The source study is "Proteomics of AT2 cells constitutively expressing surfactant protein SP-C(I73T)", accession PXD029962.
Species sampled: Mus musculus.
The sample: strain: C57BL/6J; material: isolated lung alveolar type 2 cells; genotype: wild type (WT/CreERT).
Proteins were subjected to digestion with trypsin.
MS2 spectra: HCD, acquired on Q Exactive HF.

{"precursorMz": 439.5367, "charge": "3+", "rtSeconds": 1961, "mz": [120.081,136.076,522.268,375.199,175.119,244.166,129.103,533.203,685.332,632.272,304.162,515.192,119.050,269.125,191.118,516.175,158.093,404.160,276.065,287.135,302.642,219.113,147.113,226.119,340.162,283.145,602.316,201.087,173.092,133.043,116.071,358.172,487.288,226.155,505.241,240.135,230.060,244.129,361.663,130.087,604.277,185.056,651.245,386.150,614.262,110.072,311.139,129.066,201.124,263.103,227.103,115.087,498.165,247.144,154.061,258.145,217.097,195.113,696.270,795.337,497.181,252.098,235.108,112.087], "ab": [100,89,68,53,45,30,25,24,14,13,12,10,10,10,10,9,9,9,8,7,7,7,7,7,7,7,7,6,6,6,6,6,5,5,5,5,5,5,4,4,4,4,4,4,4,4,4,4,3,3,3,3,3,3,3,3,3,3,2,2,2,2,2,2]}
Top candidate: C(cam)DKEVYFAER (prob. 0.99)
Molecular formula: C57H85N15O19S
Monoisotopic mass: 1315.5867 Da
Error: +1.2 ppm
Matched intensity: 75%
Bond coverage: 8 of 9
From protein: Cysteine-rich protein 1 (Crip1, P63254)
Protein positions: 7-16
Protein's organism: Mus musculus
Neutral mass: 1315.588 Da
Order taken from the database: C1-D2
Peak identities: immonium R-NH3 at 112.087 | immonium F at 120.081 | a1+ at 133.043 | immonium Y at 136.076 | y1-NH3+ at 158.093 | int(AE-CO) at 173.092 | y1+ at 175.119 | int(FA-CO) at 191.118 | int(AE) at 201.087 | int(FA) at 219.113 | int(KE-H2O) at 240.135 | int(DK) at 244.129 | int(KE) at 258.145 | b2+ at 276.065 | int(YF-CO) at 283.145 | y2-NH3+ at 287.135 | y2+ at 304.162 | int(YF) at 311.139 | y3-NH3+ at 358.172 | y3+ at 375.199 | b3-H2O+ at 386.150 | b3+ at 404.160 | y4-NH3+ at 505.241 | b4-H2O+ at 515.192 | b4-NH3+ at 516.175 | y4+ at 522.268 | b4+ at 533.203 | a5+ at 604.277 | b5-H2O+ at 614.262 | b5+ at 632.272 | y5+ at 685.332 | b6+ at 795.337